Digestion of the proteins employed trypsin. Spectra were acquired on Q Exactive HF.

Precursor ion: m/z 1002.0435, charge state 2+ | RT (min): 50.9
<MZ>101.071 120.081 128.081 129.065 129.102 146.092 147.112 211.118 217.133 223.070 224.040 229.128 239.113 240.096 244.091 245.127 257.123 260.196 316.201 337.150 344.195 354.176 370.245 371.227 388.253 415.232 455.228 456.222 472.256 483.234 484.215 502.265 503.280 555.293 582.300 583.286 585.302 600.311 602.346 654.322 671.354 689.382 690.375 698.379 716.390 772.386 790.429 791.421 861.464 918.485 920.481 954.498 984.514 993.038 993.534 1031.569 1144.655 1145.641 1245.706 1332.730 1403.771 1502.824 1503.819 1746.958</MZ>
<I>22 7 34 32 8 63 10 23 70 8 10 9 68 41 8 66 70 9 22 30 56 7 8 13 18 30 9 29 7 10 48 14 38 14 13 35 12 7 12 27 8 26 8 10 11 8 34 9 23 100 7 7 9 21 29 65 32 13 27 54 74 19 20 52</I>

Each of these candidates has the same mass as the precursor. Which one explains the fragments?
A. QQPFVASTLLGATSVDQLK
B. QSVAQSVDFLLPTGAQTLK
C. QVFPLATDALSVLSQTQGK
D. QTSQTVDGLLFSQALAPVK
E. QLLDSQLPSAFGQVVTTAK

(A)
The matched b and y ions number 20 for A, 2 for B, 2 for C, 1 for D and 1 for E.

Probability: 99%
What each peak is: 918.49 is y9 | 1403.77 is y14 | 257.12 is b2 | 217.13 is int. PF-CO | 239.11 is b2-H2O | 245.13 is int. PF | 1031.57 is y10 | 344.20 is int. PFV | 1332.73 is y13 | 1746.96 is y17 | 484.22 is b4-NH3 | 240.10 is b2-NH3 | 503.28 is y4 | 583.29 is b5-NH3 | 790.43 is y7 | 1144.66 is y11 | 129.07 is int. GA | 415.23 is int. PFVA | 337.15 is b3-NH3 | 993.53 is parent-NH3++ | 654.32 is b6-NH3 | 1245.71 is y12 | 689.38 is y6 | 861.46 is y8 | 101.07 is a1 | 993.04 is parent-H2O++ | 1503.82 is y15 M+1 | 1502.82 is y15 | 388.25 is y3 | 502.27 is int. PFVAS | 582.30 is b5-H2O | 371.23 is y3-NH3 | 602.35 is y5 | 147.11 is y1 | 483.23 is b4-H2O | 260.20 is y2 | 229.13 is a2 | 671.35 is b6 | 129.10 is y1-H2O | 244.09 is int. DQ | 370.25 is y3-H2O | 120.08 is Imm-F | 954.50 is b9-H2O | 354.18 is b3 | 600.31 is b5 | 472.26 is int. QPFV